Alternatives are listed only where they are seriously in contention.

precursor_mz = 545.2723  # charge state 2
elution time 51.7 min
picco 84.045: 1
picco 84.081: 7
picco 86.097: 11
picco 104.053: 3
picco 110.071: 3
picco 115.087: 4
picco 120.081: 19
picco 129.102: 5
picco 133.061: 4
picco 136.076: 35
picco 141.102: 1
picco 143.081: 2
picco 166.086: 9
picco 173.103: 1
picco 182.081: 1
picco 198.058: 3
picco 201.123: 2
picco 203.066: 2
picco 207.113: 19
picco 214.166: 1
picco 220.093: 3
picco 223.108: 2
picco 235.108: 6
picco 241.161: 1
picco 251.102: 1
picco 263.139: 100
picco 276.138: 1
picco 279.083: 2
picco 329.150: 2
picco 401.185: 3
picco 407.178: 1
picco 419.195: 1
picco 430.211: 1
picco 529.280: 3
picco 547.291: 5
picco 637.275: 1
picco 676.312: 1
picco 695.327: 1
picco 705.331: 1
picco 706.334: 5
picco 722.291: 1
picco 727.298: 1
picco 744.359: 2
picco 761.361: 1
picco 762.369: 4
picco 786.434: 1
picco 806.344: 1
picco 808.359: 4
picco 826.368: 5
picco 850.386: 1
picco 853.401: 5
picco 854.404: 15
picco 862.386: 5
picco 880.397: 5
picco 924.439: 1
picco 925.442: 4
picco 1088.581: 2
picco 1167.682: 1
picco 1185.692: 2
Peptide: AAFNKAASYF
Confidence: 45%
Measured neutral mass: 1088.530 Da
Labelled peaks:
imm K-NH3 84.081
a2 115.087
imm F 120.081
imm Y 136.076
b2 143.081
y1 166.086
y2 329.150
b8-NH3 744.359
b9 924.439

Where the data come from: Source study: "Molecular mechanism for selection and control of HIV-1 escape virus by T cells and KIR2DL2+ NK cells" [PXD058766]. Species listed for the study: Homo sapiens and Human immunodeficiency virus 1. Sample conditions: strain: CD4.221-C*12:02; material: B lymphoblastoid cells; treatment: HIV-1 NL4-3 PolV472A infection; genotype: virus Pol V472A mutant; time: 3 days post infection; extract: HLA class I peptides (W6/32 immunoprecipitation); fraction: odd fraction pool. There was no protease digestion in this experiment. MS/MS acquired on Q Exactive HF.